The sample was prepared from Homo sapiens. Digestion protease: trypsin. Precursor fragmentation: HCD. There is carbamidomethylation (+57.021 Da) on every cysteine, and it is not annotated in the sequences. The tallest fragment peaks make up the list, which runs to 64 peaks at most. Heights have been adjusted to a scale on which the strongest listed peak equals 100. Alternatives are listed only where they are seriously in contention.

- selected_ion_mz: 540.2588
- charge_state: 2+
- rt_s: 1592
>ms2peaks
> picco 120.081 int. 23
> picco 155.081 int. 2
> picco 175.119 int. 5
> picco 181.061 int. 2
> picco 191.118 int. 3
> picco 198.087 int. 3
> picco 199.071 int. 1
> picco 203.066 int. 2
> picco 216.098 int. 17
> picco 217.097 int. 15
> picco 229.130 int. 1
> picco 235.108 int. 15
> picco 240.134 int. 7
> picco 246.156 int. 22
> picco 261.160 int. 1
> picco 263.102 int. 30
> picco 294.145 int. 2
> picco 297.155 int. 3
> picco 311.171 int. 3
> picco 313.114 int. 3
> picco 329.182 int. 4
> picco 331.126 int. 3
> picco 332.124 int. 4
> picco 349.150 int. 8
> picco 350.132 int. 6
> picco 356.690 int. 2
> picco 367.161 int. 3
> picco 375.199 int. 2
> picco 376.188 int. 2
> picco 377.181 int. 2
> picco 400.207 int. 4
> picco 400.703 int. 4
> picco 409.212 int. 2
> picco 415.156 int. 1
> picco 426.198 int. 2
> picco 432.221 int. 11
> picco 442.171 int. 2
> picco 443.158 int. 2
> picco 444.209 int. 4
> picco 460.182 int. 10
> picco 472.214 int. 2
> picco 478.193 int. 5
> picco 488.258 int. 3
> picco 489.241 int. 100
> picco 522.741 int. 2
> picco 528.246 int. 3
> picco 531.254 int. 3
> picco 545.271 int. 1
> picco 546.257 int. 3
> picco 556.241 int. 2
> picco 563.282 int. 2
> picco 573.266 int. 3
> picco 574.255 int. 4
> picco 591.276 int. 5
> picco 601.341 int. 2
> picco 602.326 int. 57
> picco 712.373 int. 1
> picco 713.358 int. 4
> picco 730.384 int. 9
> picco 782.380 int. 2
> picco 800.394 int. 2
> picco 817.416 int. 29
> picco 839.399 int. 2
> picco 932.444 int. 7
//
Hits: {"FDSQLGGQ(deam)AR": 0.99}
Mods: deamidation on Q8; Theoretical neutral mass: 1078.5043 Da; Precursor mass error: -1.2 ppm; Share of listed intensity explained: 83%; From protein: Cingulin (CGN, Q9P2M7); Taxon: Homo sapiens; Neutral mass: 1078.503 Da; Order taken from the database: none
Assignments: [(120.081, "imm. F"), (175.119, "y(1)"), (198.087, "internal SQ-H2O"), (203.066, "internal DS"), (216.098, "internal SQ"), (229.130, "y(2)-NH3"), (235.108, "a(2)"), (246.156, "y(2)"), (263.102, "b(2)"), (311.171, "internal SQL-H2O"), (313.114, "internal DSQ-H2O"), (329.182, "internal SQL"), (331.126, "internal DSQ"), (332.124, "b(3)-H2O"), (350.132, "b(3)"), (375.199, "y(3)"), (400.207, "y(8)-H2O 2+"), (409.212, "y(8) 2+"), (432.221, "y(4)"), (444.209, "internal DSQL"), (460.182, "b(4)-H2O"), (472.214, "y(5)-NH3"), (478.193, "b(4)"), (489.241, "y(5)"), (531.254, "p-H2O 2+"), (563.282, "a(5)"), (573.266, "b(5)-H2O"), (574.255, "b(5)-NH3"), (591.276, "b(5)"), (602.326, "y(6)"), (713.358, "y(7)-NH3"), (730.384, "y(7)"), (800.394, "y(8)-NH3"), (817.416, "y(8)"), (932.444, "y(9)")]